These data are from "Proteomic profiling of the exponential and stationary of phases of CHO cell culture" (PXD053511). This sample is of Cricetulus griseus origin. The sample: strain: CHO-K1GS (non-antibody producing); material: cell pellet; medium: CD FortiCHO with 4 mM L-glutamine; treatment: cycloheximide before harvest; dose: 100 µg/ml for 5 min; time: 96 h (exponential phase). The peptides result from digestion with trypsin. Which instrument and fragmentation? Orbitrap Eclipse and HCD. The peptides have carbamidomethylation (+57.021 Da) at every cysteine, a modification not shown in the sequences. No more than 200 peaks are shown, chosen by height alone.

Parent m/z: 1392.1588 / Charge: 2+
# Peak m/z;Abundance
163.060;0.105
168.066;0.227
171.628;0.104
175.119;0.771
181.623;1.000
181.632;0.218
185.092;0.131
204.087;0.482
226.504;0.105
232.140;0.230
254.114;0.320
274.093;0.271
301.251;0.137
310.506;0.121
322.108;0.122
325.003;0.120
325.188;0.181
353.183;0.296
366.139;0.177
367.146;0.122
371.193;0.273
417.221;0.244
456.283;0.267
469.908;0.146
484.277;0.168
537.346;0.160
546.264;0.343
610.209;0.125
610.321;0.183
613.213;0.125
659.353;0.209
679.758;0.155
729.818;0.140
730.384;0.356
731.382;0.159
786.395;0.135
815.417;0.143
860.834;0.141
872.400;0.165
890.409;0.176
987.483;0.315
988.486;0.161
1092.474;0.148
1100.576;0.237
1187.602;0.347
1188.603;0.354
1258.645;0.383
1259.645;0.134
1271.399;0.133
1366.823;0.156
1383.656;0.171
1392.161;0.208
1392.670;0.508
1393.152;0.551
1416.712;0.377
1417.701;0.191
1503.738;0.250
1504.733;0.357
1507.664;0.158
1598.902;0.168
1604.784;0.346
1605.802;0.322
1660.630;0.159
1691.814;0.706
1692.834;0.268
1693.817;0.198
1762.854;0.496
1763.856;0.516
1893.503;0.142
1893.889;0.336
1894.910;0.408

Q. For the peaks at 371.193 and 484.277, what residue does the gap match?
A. A residue mass of 113.084, that of leucine or isoleucine (L/I), matches the observed gap of 113.084.

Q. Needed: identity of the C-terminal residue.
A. That is arginine (R).

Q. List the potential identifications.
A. PSSVLGSMMMASTSSAASLQEALENAGR - 0.99

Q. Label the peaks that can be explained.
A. 175.119: y1, 185.092: b2, 232.140: y2, 254.114: b3-H2O, 353.183: b4-H2O, 371.193: b4, 417.221: y4, 456.283: a5, 484.277: b5, 546.264: y5, 610.321: b7-H2O, 659.353: y6, 730.384: y7, 731.382: y7 M+1, 872.400: b9-H2O, 890.409: b9, 987.483: y9, 988.486: y9 M+1, 1100.576: y10, 1187.602: y11, 1188.603: y11 M+1, 1258.645: y12, 1259.645: y12 M+1, 1383.656: parent-NH3²⁺, 1392.161: parent²⁺, 1392.670: parent²⁺ M+1, 1416.712: y14, 1503.738: y15, 1504.733: y15 M+1, 1507.664: b16-H2O, 1604.784: y16, 1691.814: y17, 1762.854: y18, 1763.856: y18 M+1, 1893.889: y19

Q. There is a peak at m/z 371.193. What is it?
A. m/z 371.193: b4, the first 4 residues (PSSV), charge 1+.